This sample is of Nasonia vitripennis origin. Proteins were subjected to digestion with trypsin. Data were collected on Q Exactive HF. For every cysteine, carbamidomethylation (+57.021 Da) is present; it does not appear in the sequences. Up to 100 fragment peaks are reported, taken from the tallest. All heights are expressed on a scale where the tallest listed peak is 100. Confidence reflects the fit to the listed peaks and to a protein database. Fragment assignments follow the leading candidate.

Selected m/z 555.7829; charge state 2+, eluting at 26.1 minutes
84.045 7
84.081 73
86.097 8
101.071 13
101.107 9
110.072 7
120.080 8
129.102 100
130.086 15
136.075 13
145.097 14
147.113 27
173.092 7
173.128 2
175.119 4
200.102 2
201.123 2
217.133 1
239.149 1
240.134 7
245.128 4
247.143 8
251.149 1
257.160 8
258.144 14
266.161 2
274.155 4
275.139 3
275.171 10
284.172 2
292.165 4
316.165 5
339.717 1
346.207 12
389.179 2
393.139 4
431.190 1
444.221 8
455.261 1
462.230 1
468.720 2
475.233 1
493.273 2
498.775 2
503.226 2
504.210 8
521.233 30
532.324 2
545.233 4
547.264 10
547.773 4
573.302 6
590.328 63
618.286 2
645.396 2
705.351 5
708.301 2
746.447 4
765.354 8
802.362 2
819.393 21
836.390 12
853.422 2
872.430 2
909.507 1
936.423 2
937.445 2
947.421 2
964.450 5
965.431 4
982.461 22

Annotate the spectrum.
y1 +K = 147.113, y2 +Q = 275.171, y3 +A = 346.207, y4 +F = 493.273, y4++ = 247.143, y5 +P = 590.328, y6 +D = 705.351, y7 +N = 819.393, y8 +Y = 982.461, b2 +KY = 292.165, b4 +ND = 521.233, b5 +P = 618.286, b6 +F = 765.354, b7 +A = 836.390, b8 +Q = 964.450, y1-H2O = 129.102, y1-NH3 = 130.086, y2-H2O = 257.160, y2-NH3 = 258.144, y5-NH3 = 573.302, y8-NH3 = 965.431, b2-H2O = 274.155, b2-NH3 = 275.139, b3-NH3 = 389.179, b4-H2O = 503.226, b4-NH3 = 504.210, b8-NH3 = 947.421, a1 = 101.107, p-NH3++ = 547.264, int. AQ = 200.102, int. PF-CO = 217.133, int. PF = 245.128, int. PFA = 316.165, int. YND = 393.139, int. DPFA = 431.190, int. PFAQ = 444.221, Q-NH3 immonium = 84.045, K-NH3 immonium = 84.081, Q immonium = 101.071, F immonium = 120.080, Y immonium = 136.075

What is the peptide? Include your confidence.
{"KYNDPFAQK": "near certain, 99%"}